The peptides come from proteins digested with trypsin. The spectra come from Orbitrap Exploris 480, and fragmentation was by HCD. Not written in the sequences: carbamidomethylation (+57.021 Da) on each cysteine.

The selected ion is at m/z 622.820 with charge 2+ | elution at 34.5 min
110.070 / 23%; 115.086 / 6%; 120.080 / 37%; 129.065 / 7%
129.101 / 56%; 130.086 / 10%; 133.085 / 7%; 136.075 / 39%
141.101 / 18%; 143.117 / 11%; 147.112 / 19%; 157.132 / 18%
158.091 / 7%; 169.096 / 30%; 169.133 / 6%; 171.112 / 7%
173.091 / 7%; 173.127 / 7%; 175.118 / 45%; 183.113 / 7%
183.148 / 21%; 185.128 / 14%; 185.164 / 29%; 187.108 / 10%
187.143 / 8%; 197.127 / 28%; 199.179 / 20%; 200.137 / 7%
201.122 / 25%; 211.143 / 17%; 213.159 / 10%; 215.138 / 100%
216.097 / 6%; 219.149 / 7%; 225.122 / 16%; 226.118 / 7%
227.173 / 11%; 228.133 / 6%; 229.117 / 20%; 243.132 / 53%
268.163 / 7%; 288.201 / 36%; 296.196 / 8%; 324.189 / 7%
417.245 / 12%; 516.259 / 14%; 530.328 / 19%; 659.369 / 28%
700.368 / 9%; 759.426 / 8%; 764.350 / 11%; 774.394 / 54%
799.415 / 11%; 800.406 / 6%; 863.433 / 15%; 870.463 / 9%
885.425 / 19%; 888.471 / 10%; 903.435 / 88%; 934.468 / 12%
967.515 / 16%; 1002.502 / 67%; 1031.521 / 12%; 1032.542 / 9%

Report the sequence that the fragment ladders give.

The precursor ion at m/z 622.820 carries charge 2+, so its neutral mass is 1243.625 Da.

Start at 19.018 (water plus a proton) and follow the y series from the C-terminus:
y1 175.118: +156.100 = R
y2 288.201: +113.083 = L/I
y3 417.245: +129.044 = E
y4 530.328: +113.083 = L/I
y5 659.369: +129.041 = E
y6 774.394: +115.025 = D
y7 903.435: +129.041 = E
y8 1002.502: +99.067 = V
Gap from the last y ion to MH+: 242.13 = a mass that would fit E + L/I, or K + N

The steps fix [gap 242.13]VEDELELR, where a mass stands for residues that they leave open. Mass does not tell L from I, so L stands for either.

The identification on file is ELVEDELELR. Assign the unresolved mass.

EL weighs 242.127, for the gap of 242.13.
Total: 1243.630 Da calculated, 1243.625 Da from the precursor.

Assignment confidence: firm, 99%
Annotated peaks: 175.118 -> y1 +R | 288.201 -> y2 +L | 417.245 -> y3 +E | 530.328 -> y4 +L | 659.369 -> y5 +E | 774.394 -> y6 +D | 903.435 -> y7 +E | 1002.502 -> y8 +V | 243.132 -> b2 +EL | 158.091 -> y1-NH3 | 885.425 -> y7-H2O | 225.122 -> b2-H2O | 324.189 -> b3-H2O | 215.138 -> a2 | 185.164 -> int LV-CO | 201.122 -> int VE-CO | 213.159 -> int LV | 229.117 -> int VE